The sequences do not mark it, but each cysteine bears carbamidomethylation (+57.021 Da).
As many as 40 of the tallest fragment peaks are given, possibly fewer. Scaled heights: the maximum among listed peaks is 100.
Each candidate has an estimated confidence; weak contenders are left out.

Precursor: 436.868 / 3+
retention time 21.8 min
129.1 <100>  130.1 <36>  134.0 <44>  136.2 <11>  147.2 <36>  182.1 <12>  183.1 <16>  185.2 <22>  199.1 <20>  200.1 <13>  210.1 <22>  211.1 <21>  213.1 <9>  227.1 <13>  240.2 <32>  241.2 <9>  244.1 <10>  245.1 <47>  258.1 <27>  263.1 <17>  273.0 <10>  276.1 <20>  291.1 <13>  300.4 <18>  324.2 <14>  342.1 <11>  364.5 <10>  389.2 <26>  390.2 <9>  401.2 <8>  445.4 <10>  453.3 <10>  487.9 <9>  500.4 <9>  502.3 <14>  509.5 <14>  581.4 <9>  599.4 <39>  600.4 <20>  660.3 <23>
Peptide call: EKASEQESEGSK
Match confidence: fairly high, 90%
Runners-up: none in contention
Modifications: none
Formula: C51H85N15O25
Calculated monoisotopic mass: 1307.5841 Da
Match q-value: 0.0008
From protein: AT-rich interactive domain-containing protein 5B (ARID5B, Q14865)
Position in protein: 1044-1055
Order not shown by the fragments: E1-K2, A3-S8, G10-S11
Peak annotations: y1-H2O+ = 129.1 | y1+ = 147.2 | b2-H2O+ = 240.2 | b2+ = 258.1 | y3+ = 291.1 | b8++ = 445.4

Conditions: The material is from Homo sapiens. Experimental condition: material: cerebrospinal fluid; time: first demyelinating attack. The peptides result from digestion with trypsin. Instrument | Orbitrap Fusion. The fragment scans are low resolution (about ±0.5 m/z).